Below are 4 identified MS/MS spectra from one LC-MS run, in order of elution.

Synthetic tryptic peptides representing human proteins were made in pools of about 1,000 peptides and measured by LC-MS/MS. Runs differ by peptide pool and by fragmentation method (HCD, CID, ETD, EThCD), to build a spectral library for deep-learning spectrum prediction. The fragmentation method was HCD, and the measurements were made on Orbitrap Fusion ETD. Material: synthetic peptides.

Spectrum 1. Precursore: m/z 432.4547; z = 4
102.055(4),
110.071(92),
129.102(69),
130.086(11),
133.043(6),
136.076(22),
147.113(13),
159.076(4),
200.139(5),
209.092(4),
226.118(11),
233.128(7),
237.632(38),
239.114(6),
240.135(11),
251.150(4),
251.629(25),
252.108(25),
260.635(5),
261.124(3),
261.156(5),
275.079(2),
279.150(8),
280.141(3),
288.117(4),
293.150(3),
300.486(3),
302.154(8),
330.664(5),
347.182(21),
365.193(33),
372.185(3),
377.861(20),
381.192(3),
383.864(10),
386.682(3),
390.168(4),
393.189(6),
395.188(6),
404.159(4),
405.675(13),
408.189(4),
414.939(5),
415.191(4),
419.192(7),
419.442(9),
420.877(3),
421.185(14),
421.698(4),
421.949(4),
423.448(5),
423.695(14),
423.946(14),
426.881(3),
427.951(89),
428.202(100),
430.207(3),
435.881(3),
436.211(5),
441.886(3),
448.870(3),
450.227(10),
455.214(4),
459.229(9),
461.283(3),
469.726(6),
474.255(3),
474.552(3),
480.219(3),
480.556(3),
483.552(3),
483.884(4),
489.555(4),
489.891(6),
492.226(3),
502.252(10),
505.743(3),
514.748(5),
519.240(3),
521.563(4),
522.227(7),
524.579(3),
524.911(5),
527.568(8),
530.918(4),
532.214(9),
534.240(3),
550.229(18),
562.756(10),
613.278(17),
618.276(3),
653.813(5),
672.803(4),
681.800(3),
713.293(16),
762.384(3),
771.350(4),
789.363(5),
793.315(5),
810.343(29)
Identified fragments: y1 = 147.11, y2 = 261.16, y3 = 421.19, y4 = 550.23, y5 = 713.29, y6 = 810.34, y6²⁺ = 405.68, y7²⁺ = 469.73, y8²⁺ = 534.24, y9²⁺ = 562.76, y10²⁺ = 613.28, y11²⁺ = 681.80, b2 = 252.11, b3 = 365.19, b4 = 502.25, b4²⁺ = 251.63, b5²⁺ = 302.15, b6²⁺ = 330.66, b7 = 789.36, b7²⁺ = 395.19, b8²⁺ = 459.23, b11²⁺ = 653.81, b11³⁺ = 436.21, b12³⁺ = 489.56, b13³⁺ = 527.57, y1-H2O = 129.10, y1-NH3 = 130.09, y3-NH3 = 404.16, y4-H2O = 532.21, y6-NH3 = 793.32, y11-H2O²⁺ = 672.80, b3-H2O = 347.18, b5-H2O²⁺ = 293.15, b7-H2O = 771.35, b8-H2O²⁺ = 450.23, a4 = 474.26, p-H2O⁴⁺ = 427.95, p-NH3⁴⁺ = 428.20, int. TG = 159.08, int. PY-CO = 233.13, int. HT = 239.11, int. IH = 251.15, int. PY = 261.12, int. C[Carbamidomethyl]N = 275.08, int. TGE = 288.12, int. PYE = 390.17, Imm-E = 102.06, Imm-H = 110.07, Imm-C(cam) = 133.04, Imm-Y = 136.08, b12³⁺ isotope = 489.89
Likeliest peptide: HNIHTGEKPYEC[Carbamidomethyl]NK (high)
Modified residues: carbamidomethylation on C12
Chemical formula: C73H111N23O24S
Matched intensity: 73%
Bond coverage: 12 of 13
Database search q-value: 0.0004
Cleavage: one end was not made by the enzyme

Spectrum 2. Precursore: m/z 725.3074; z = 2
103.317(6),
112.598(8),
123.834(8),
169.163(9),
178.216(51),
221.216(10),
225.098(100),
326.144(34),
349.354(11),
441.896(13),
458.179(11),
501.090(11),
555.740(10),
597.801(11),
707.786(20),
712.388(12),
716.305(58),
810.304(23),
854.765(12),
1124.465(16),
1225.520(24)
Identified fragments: y6 = 810.30, y9 = 1124.47, y10 = 1225.52, b2 = 225.10, b3 = 326.14, p-H2O²⁺ = 716.31
Likeliest peptide: SHTGEKPYEC[Carbamidomethyl]NQ (fairly high)
Modified residues: carbamidomethylation on C10
Chemical formula: C59H88N18O23S
Matched intensity: 56%
Bond coverage: 3 of 11
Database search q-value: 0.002
Cleavage: one end was not made by the enzyme

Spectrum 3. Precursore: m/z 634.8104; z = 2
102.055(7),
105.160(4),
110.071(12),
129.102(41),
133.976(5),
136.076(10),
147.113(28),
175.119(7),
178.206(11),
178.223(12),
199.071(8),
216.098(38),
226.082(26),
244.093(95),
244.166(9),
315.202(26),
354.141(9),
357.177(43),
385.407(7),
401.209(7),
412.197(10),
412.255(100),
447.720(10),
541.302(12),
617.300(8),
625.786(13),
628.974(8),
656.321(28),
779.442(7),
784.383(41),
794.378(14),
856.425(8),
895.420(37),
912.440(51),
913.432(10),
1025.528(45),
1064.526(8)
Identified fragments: y1 = 147.11, y3 = 315.20, y4 = 412.26, y5 = 541.30, y6 = 656.32, y7 = 784.38, y8 = 912.44, y9 = 1025.53, b2 = 244.09, b3 = 357.18, y1-H2O = 129.10, y8-NH3 = 895.42, y8-H2O²⁺ = 447.72, b2-H2O = 226.08, a2 = 216.10, Imm-E = 102.06, y8 isotope = 913.43
Likeliest peptide: NELQQDEPPAK (high)
Modified residues: none
Chemical formula: C53H85N15O21
Matched intensity: 78%
Bond coverage: 8 of 10
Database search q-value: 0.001
Cleavage: one end was not made by the enzyme

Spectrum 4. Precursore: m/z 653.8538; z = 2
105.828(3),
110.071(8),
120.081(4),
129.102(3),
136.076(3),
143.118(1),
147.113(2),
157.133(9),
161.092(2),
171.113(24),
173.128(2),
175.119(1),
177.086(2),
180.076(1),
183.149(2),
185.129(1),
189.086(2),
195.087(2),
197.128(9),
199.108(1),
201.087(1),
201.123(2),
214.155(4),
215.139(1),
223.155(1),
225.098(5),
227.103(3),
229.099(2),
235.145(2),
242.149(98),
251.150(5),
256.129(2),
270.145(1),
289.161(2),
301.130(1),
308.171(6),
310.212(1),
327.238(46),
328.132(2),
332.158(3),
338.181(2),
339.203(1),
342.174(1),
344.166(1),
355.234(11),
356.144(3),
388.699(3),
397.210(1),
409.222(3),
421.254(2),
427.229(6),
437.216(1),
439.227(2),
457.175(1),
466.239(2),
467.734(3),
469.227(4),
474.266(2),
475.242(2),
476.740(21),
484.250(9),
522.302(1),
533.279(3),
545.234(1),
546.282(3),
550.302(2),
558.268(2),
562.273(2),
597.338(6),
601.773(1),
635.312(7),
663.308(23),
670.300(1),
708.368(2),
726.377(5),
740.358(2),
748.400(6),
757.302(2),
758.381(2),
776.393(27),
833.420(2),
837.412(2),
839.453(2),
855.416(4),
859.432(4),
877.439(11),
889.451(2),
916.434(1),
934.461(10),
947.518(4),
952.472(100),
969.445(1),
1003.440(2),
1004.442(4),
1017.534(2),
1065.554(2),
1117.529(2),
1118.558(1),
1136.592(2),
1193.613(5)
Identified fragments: y2 = 177.09, y4 = 427.23, y5 = 484.25, y6 = 597.34, y7 = 726.38, y8 = 855.42, y9 = 952.47, y9²⁺ = 476.74, y10 = 1065.55, y10²⁺ = 533.28, y11 = 1136.59, y12 = 1193.61, b2 = 171.11, b3 = 242.15, b4 = 355.23, b10 = 1017.53, y4-H2O = 409.22, y5-H2O = 466.24, y7-H2O = 708.37, y8-H2O = 837.41, y9-H2O = 934.46, y9-H2O²⁺ = 467.73, a2 = 143.12, a3 = 214.16, a4 = 327.24, int. AI-CO = 157.13, int. AI = 185.13, int. GH = 195.09, int. LT-H2O = 197.13, int. PE-CO = 199.11, int. LT = 215.14, int. HL-CO = 223.16, int. PE = 227.10, int. HL = 251.15, int. IGH = 308.17, int. GAIP = 339.20, int. PEE = 356.14, int. IGHL = 421.25, int. EIGH = 437.22, int. IPEE = 469.23, int. PEEIGH = 663.31, Imm-H = 110.07
Likeliest peptide: IGAIPEEIGHLTG (high)
Modified residues: none
Chemical formula: C58H95N15O19
Matched intensity: 74%
Bond coverage: 11 of 12
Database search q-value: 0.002
Cleavage: one end was not made by the enzyme